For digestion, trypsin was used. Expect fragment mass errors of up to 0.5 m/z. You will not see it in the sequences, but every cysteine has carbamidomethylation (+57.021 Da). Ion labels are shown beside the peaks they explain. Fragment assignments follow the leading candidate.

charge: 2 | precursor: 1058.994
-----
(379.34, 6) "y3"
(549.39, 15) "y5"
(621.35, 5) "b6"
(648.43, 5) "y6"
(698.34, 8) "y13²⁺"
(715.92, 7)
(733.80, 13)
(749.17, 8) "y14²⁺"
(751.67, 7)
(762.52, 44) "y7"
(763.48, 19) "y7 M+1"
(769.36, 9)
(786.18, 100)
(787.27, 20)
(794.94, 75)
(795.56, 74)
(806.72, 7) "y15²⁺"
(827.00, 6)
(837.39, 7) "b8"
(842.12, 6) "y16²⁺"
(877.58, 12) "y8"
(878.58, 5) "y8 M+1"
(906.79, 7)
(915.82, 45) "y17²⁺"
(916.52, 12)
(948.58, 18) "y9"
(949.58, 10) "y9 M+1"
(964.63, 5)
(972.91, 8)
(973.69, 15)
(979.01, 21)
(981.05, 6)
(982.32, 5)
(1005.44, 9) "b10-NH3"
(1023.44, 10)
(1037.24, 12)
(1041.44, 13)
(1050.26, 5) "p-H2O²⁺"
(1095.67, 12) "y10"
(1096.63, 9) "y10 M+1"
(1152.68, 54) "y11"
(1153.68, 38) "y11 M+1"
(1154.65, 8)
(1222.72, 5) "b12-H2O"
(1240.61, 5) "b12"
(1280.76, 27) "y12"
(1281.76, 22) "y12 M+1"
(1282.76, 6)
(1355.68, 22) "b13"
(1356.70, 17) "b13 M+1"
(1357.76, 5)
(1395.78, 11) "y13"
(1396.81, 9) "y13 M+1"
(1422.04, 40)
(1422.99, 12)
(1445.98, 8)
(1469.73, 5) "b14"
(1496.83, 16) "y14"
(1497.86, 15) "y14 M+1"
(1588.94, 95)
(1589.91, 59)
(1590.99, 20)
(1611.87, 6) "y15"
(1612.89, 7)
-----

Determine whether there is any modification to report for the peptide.
None.

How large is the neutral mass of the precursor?
With 1.00728 as the proton mass, (m/z − 1.00728) × 2 = 2115.973 Da.

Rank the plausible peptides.
TADFADTDKGFADNVGIGFR
Estimated confidence: 0.99

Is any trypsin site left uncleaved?
1, located after K9.

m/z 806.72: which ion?
m/z 806.72 is labelled y15²⁺, which refers to the last 15 residues (DTDKGFADNVGIGFR), charge 2+.

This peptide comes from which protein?
Crossover junction endonuclease MUS81-like HHH domain-containing protein (CHLRE_09g388726v5, A0A2K3DDZ0), residues 213 to 232.

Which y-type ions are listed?
y3, y5, y6, y7, y8, y9, y10, y11, y12, y13, y14, y15, y16 and y17.